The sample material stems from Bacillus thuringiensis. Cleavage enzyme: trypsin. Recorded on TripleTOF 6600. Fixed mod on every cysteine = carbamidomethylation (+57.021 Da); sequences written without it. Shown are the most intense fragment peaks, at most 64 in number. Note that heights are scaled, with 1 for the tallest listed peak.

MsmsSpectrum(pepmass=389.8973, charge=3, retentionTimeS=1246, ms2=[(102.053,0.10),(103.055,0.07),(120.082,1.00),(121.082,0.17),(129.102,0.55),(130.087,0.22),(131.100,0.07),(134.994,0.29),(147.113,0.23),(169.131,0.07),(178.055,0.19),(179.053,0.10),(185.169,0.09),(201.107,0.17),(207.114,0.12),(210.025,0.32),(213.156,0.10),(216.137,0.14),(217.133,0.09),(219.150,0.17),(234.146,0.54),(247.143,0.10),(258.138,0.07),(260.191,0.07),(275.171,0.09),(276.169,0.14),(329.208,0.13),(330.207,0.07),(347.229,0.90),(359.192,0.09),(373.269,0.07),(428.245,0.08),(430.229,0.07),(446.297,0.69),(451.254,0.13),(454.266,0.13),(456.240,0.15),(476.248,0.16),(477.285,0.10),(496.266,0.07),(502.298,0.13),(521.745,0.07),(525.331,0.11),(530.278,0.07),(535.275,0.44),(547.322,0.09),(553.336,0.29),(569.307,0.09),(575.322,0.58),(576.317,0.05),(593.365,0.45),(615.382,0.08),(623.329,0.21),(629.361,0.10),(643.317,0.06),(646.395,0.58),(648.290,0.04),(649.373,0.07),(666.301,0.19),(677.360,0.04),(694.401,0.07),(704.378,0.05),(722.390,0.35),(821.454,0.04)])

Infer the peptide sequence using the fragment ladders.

The precursor ion at m/z 389.8973 carries charge 3+, so its neutral mass is 1166.670 Da.

From a start of water plus a proton (19.018), the y ions read from the C-terminal end:
y1 147.113: +128.095 = K
y2 234.146: +87.033 = S
y3 347.229: +113.083 = L/I
y4 446.297: +99.068 = V
y5 593.365: +147.068 = F
Difference between MH+ and the last y ion: 574.31 = residues not identified by this step

b-ion series, N-terminus onward, starting at 1.007 (a proton):
b2 276.169: +275.162 = a gap consistent with F + K
b4 476.248: +200.079 = a gap consistent with A + E
b5 575.322: +99.074 = V
b6 722.390: +147.068 = F
b7 821.454: +99.064 = V
Delta (MH+ - H2O - last b): 328.21 = residues not identified by this step

So far the sequence reads <275.162><200.079>VFVLSK, with masses in place of the unread parts. L = Leu or Ile.

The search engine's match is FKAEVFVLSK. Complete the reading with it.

Gap 275.162 -> FK (275.163)
Gap 200.079 -> AE (200.080)
Peptide mass: 1166.670 Da (calculated).

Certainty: 0.99
Annotation: 147.113: y1 | 234.146: y2 | 347.229: y3 | 446.297: y4 | 593.365: y5 | 276.169: b2 | 476.248: b4 | 575.322: b5 | 722.390: b6 | 821.454: b7 | 129.102: y1-H2O | 130.087: y1-NH3 | 216.137: y2-H2O | 330.207: y3-NH3 | 502.298: y9-NH3 2+ | 704.378: b6-H2O | 547.322: a5 | 219.150: internal VF-CO | 247.143: internal VF | 102.053: imm(E) | 120.082: imm(F)